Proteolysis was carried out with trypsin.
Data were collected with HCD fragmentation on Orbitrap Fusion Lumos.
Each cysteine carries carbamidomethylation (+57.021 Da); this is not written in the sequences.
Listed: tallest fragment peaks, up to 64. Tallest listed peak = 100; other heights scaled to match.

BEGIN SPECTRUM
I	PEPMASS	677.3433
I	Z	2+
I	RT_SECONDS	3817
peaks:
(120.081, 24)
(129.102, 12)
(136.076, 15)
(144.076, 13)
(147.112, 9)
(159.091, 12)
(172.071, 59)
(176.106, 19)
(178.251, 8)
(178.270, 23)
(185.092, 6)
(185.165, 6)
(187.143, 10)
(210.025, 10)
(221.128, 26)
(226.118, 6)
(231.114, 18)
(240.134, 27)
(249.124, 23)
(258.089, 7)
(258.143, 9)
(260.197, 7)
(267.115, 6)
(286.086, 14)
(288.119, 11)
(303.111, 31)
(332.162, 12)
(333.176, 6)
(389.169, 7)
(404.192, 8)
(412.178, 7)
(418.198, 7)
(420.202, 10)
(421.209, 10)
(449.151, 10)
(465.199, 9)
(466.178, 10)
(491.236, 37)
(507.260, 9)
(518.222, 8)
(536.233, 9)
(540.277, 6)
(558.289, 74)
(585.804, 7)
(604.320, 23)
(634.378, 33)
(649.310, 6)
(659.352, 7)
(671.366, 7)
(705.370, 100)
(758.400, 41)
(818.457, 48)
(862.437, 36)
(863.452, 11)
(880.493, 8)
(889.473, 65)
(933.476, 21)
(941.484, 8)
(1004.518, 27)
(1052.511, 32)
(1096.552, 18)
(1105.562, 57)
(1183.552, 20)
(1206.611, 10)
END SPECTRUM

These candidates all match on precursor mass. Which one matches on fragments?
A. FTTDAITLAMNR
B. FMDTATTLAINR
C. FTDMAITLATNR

Answer A: FTTDAITLAMNR.

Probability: 99%
Marked peaks:
- y3+ +MNR, 420.202
- y4+ +A, 491.236
- y5+ +L, 604.320
- y6+ +T, 705.370
- y7+ +I, 818.457
- y9+ +DA, 1004.518
- y10+ +T, 1105.562
- y11+ +T, 1206.611
- b2+ +FT, 249.124
- b4+ +TD, 465.199
- b5+ +A, 536.233
- b6+ +I, 649.310
- b8+ +TL, 863.452
- b2-H2O+, 231.114
- b3-H2O+, 332.162
- b5-H2O+, 518.222
- a2+, 221.128
- internal-TDA, 288.119
- internal-TTDA, 389.169
- Imm-F, 120.081